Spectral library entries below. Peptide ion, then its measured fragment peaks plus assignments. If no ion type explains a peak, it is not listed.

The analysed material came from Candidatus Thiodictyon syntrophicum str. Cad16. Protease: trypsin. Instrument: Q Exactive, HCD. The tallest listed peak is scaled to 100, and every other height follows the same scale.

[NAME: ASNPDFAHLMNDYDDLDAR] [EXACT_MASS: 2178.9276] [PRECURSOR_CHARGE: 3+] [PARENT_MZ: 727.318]
| Ion m/z | norm. int. | label |
| :--- | :--- | :--- |
| 120.0809 | 8 | Imm-F |
| 136.0756 | 11 | Imm-Y |
| 159.0759 | 9 | b2 |
| 175.1189 | 10 | y1 |
| 213.0866 | 13 | internal PD |
| 246.1558 | 100 | y2 |
| 474.2666 | 27 | y4 |
| 589.2925 | 28 | y5 |
| 704.3191 | 36 | y6 |
| 848.3755 | 9 | y14^2 |
| 867.3849 | 11 | y7 |
| 954.4157 | 47 | y16^2 |
| 1096.4506 | 32 | y9 |
| 1227.4983 | 29 | y10 |
| 1340.5737 | 25 | y11 |
Confidence: 99%

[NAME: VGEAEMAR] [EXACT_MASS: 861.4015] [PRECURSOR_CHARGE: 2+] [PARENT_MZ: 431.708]
| Ion m/z | norm. int. | label |
| :--- | :--- | :--- |
| 129.1020 | 11 | a2 |
| 157.0971 | 24 | b2 |
| 158.0920 | 3 | y1-17 |
| 159.0765 | 4 | internal GE-28 |
| 175.1189 | 19 | y1 |
| 187.0714 | 16 | internal GE |
| 201.0873 | 6 | internal EA |
| 246.1554 | 12 | y2 |
| 258.1077 | 7 | internal GEA |
| 332.1298 | 4 | internal AEM |
| 377.1963 | 18 | y3 |
| 488.2285 | 3 | y4-18 |
| 506.2388 | 19 | y4 |
| 577.2769 | 45 | y5 |
| 688.3033 | 4 | b7 |
| 706.3214 | 31 | y6 |
| 745.3279 | 4 | y7-18 |
| 746.3185 | 6 | y7-17 |
| 763.3401 | 100 | y7 |
Confidence: 99%

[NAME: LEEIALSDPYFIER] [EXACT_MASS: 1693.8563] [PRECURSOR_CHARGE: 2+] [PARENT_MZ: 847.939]
| Ion m/z | norm. int. | label |
| :--- | :--- | :--- |
| 175.1193 | 9 | y1 |
| 185.1285 | 10 | internal IA |
| 215.1391 | 34 | a2 |
| 243.1339 | 48 | b2 |
| 259.0922 | 10 | internal EE |
| 298.2125 | 4 | internal IAL |
| 304.1613 | 7 | y2 |
| 314.1710 | 11 | internal EIA |
| 344.1815 | 2 | a3 |
| 354.1658 | 10 | b3-18 |
| 372.1765 | 40 | b3 |
| 417.2455 | 3 | y3 |
| 427.2545 | 2 | internal EIAL |
| 443.2146 | 10 | internal EEIA |
| 457.2675 | 2 | a4 |
| 485.2613 | 10 | b4 |
| 528.2997 | 5 | a5 |
| 556.2975 | 10 | b5 |
| 824.4303 | 100 | y6 |
| 939.4602 | 13 | y7 |
| 1026.4906 | 38 | y8 |
| 1139.5731 | 24 | y9 |
| 1210.6101 | 38 | y10 |
| 1323.6992 | 9 | y11 |
| 1452.7249 | 3 | y12 |
Confidence: 99%

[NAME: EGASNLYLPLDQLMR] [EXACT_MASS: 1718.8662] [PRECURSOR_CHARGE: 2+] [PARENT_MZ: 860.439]
| Ion m/z | norm. int. | label |
| :--- | :--- | :--- |
| 136.0756 | 4 | Imm-Y |
| 175.1192 | 6 | y1 |
| 184.0718 | 2 | internal SN-18 |
| 187.0711 | 2 | b2 |
| 202.0824 | 7 | internal SN |
| 228.1343 | 4 | internal NL |
| 240.0978 | 6 | b3-18 |
| 315.1664 | 2 | internal SNL |
| 326.1710 | 5 | internal PLD |
| 327.1301 | 2 | b4-18 |
| 441.1725 | 9 | b5-18 |
| 442.1574 | 6 | b5-17 |
| 454.2287 | 2 | internal PLDQ |
| 547.3021 | 23 | y4 |
| 554.2570 | 22 | b6-18 |
| 555.2427 | 6 | b6-17 |
| 572.2694 | 2 | b6 |
| 662.3276 | 4 | y5 |
| 718.3070 | 2 | b7-17 |
| 831.3940 | 2 | b8-17 |
| 872.4661 | 100 | y7 |
| 985.5508 | 43 | y8 |
| 1148.6143 | 58 | y9 |
| 1261.6989 | 10 | y10 |
| 1375.7429 | 6 | y11 |
| 1462.7686 | 2 | y12 |
Confidence: 99%